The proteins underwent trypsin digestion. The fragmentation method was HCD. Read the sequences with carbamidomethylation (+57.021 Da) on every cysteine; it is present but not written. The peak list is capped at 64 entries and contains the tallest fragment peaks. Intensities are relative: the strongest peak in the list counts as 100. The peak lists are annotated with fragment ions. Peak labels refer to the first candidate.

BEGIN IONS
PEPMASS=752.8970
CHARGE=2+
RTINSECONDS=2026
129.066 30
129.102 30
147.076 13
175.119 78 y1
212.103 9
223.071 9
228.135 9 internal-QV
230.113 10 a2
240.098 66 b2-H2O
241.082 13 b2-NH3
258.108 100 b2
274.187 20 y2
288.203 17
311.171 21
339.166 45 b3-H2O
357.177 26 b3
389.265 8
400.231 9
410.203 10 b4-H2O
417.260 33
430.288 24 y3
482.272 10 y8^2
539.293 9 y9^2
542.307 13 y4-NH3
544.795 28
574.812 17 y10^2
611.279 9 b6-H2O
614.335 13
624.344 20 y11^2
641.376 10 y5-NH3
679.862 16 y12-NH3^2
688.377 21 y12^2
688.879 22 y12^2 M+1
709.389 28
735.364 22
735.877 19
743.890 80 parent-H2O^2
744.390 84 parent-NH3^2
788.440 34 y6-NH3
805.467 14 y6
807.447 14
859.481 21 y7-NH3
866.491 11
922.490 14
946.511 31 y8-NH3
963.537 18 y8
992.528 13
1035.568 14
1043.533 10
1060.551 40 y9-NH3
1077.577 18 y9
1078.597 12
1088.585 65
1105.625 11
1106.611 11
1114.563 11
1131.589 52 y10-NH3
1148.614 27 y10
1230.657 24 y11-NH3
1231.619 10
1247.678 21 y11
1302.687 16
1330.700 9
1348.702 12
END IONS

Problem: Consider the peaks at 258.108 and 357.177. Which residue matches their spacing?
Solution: The difference is 99.069, which corresponds to valine (V), residue mass 99.068.

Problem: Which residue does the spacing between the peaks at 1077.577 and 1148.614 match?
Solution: Observed difference: 71.037. Matching residue: alanine (A). Residue mass: 71.037.

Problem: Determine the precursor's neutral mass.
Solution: Taking the proton mass 1.00728 off the m/z and then multiplying by 2 gives 1503.779 Da.

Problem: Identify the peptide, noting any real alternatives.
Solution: EQVANSAFVERVR
Confidence: 0.99
Could also be: none in contention

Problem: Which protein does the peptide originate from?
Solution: Heat shock protein HSP 90-beta (HSP90AB1, P08238), residues 492 to 504 (shared; other genes: 1).

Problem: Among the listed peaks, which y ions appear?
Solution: y1, y2, y3, y6, y8, y9, y10, y11 and y12.